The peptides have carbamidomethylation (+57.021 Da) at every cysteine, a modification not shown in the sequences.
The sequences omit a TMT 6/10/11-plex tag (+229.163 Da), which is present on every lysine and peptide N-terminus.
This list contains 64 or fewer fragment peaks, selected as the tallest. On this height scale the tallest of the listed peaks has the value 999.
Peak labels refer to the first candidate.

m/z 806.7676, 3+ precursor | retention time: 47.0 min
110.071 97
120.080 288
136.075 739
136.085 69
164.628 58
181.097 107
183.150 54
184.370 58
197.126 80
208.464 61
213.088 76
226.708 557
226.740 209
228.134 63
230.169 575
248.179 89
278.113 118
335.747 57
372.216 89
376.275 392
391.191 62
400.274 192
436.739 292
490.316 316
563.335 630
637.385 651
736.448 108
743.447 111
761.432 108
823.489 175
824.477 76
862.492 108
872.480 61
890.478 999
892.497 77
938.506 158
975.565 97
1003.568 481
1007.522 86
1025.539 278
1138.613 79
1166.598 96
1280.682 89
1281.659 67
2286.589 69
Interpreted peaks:
- Imm-F, 120.080
- Imm-Y, 136.075
- int. NL, 228.134
- intact tag, 230.169
- int. YN, 278.113
- y1, 376.275
- int. IYN, 391.191
- b2, 400.274
- y2, 490.316
- b3, 563.335
- y3, 637.385
- y4, 736.448
- b5, 761.432
- y5, 823.489
- a6, 862.492
- b6-H2O, 872.480
- b6, 890.478
- y6, 938.506
- a7, 975.565
- b7, 1003.568
- y7-H2O, 1007.522
- y7, 1025.539
- y8, 1138.613
- b8, 1166.598
- b9, 1280.682
Sequence: GIYPTEIYNLSDSVFNK
P(correct): 99%
PTMs: only the fixed ones; Elemental formula: C106[13C]8H174N22[15N]2O33; Calculated monoisotopic mass: 2417.2884 Da; Mass error: -3.1 ppm; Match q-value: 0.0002; Measured neutral mass: 2417.281 Da

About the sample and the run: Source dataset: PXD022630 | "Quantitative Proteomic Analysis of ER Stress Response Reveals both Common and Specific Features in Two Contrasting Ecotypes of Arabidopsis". Sample from Arabidopsis thaliana. Conditions of this sample: material: whole seedlings. Digestion of the proteins employed trypsin. Run on Q Exactive, fragmented with HCD.